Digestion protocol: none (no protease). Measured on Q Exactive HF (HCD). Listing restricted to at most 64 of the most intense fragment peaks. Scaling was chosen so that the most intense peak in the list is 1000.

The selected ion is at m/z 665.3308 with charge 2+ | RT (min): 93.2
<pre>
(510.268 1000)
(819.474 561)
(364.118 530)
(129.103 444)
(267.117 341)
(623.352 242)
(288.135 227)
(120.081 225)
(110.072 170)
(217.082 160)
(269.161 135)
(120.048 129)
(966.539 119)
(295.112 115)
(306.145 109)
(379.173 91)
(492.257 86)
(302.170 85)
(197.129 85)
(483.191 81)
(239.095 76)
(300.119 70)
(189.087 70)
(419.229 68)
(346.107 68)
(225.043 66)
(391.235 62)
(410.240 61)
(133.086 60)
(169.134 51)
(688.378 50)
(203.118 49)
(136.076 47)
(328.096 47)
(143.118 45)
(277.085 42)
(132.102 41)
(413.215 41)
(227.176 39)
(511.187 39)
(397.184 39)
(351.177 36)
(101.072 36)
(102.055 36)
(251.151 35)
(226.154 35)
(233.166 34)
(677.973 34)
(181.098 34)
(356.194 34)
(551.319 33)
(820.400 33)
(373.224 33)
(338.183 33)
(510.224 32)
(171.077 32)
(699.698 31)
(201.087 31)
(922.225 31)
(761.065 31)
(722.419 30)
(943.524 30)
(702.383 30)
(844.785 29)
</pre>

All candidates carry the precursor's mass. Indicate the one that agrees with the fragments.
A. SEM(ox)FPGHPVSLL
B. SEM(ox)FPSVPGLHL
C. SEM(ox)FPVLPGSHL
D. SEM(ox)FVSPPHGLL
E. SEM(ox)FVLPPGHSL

SEM(ox)FPVLPGSHL (C). Matched b and y ions per candidate: 8 for A, 9 for B, 14 for C, 7 for D and 11 for E.

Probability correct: 99%
Fragment assignments:
102.055,E immonium
110.072,H immonium
120.081,F immonium
132.102,y1
169.134,int(PV-CO)
189.087,a2
197.129,int(PV)
217.082,b2
251.151,y2-H2O
267.117,int(M(ox)F-CO)
269.161,y2
277.085,int(EM(ox))
295.112,int(M(ox)F)
300.119,b3-CH4SO
338.183,y3-H2O
346.107,b3-H2O
356.194,y3
364.118,b3
379.173,int(PGSH)
410.240,y8(2+)
413.215,y4
483.191,a4
492.257,y5-H2O
510.268,y5
511.187,b4
551.319,int(PVLPGS)
623.352,y6
722.419,y7
819.474,y8
820.400,b7
966.539,y9